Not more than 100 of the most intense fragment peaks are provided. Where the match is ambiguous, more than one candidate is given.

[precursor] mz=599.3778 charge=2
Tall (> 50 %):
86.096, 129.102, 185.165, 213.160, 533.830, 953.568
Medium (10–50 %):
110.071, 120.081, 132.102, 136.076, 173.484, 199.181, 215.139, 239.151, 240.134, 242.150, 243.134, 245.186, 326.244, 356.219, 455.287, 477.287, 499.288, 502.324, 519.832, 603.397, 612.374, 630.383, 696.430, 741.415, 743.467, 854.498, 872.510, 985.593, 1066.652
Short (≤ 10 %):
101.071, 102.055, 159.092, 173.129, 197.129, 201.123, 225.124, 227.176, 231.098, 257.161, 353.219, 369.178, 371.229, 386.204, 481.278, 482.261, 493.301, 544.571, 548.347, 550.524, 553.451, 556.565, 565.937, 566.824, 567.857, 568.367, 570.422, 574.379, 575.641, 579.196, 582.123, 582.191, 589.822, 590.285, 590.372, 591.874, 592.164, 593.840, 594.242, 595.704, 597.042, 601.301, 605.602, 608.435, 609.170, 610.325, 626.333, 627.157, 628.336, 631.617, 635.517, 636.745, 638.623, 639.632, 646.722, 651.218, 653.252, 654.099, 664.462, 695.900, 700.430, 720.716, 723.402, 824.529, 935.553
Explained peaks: y1 +L = 132.102, y2 +L = 245.186, y4 +KE = 502.324, y5 +Q = 630.383, y6 +I = 743.467, y7 +E = 872.510, y8 +L = 985.593, y8^2+ = 493.301, b2 +VL = 213.160, b3 +L = 326.244, b4 +E = 455.287, b5 +I = 568.367, b6 +Q = 696.430, b7 +K = 824.529, b8 +E = 953.568, b8^2+ = 477.287, b9 +L = 1066.652, b9^2+ = 533.830, y2-H2O = 227.176, y3-H2O = 356.219, y5-H2O = 612.374, y7-H2O = 854.498, b8-H2O = 935.553, a2 = 185.165, prec-H2O^2+ = 590.372, internal LE-CO = 215.139, internal LE-H2O = 225.124, internal IQ = 242.150, internal LE = 243.134, internal QK = 257.161, internal KEL-H2O = 353.219, internal KEL = 371.229, internal QKE = 386.204, internal EIQK = 499.288, imm(L/I) = 86.096, imm(Q) = 101.071, imm(E) = 102.055
Proposed peptide: VLLEIQKELL (99%)
Mods: none | Chemical formula: C56H100N12O16 | Monoisotopic mass: 1196.7380 Da | Backbone bonds with an ion: 8 of 9 | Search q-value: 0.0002 | Source protein: Phosphoserine aminotransferase (PSAT1, Q9Y617) | Taxon: Homo sapiens | Stretches of unproven order: V1-L2

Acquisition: The specimen is from Homo sapiens. Experimental condition: run type: fraction series; strain: SK-N-MC expressing HLA-A*02:01; material: cells; health: Ewing sarcoma; treatment: interferon gamma; dose: 100 IU/mL; time: 24 h; extract: HLA class I peptides (bb7.2 immunoprecipitation); fraction: 3. The experiment did not involve protease digestion of the sample. Which instrument and fragmentation? Orbitrap Fusion and HCD.